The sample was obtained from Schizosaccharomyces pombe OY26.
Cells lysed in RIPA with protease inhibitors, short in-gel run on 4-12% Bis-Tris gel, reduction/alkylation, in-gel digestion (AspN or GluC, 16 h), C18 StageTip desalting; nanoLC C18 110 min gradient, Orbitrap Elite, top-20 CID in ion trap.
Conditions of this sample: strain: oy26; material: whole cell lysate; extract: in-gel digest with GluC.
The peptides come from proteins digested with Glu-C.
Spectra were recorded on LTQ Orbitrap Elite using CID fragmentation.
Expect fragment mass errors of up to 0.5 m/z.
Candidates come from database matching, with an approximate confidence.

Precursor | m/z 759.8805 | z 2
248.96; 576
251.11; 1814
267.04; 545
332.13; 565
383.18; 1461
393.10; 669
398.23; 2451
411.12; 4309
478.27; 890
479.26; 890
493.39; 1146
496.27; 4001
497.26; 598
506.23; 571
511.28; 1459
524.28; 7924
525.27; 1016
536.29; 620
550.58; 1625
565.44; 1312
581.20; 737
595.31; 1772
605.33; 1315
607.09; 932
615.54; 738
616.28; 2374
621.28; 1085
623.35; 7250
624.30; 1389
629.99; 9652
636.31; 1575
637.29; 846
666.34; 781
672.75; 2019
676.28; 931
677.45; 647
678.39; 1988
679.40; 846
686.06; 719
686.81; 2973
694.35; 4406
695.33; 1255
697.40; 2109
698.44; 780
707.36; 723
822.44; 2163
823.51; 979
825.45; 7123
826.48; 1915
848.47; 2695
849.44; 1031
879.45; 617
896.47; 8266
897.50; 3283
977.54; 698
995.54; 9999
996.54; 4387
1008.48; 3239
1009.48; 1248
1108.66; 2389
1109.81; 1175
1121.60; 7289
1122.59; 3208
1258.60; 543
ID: SGEHIVAGAGELHLE
P(correct): 0.99
Mods: none
Chemical formula: C65H103N19O23
Mass error: -0.6 ppm
Explained intensity: 79%
Bond coverage: 9 of 14
Ion assignments: 995.54 (y10); 629.99 (b13^2); 896.47 (y9); 524.28 (b5); 1121.60 (b12); 623.35 (b6); 825.45 (y8); 694.35 (b7); 996.54 (y10 M+1); 411.12 (b4); 496.27 (a5); 897.50 (y9 M+1); 1008.48 (b11); 1122.59 (b12 M+1); 398.23 (y3); 1108.66 (y11); 822.44 (b9); 697.40 (y6); 826.48 (y8 M+1); 595.31 (a6); 383.18 (a4); 511.28 (y4); 624.30 (b6 M+1); 605.33 (b6-H2O); 695.33 (b7 M+1); 1009.48 (b11 M+1); 1109.81 (y11 M+1); 493.39 (y4-H2O); 525.27 (b5 M+1); 823.51 (b9 M+1); 676.28 (b7-H2O); 666.34 (a7); 698.44 (y6 M+1); 707.36 (y14-H2O^2); 977.54 (y10-H2O); 393.10 (b4-H2O); 879.45 (b10); 506.23 (b5-H2O); 1258.60 (b13)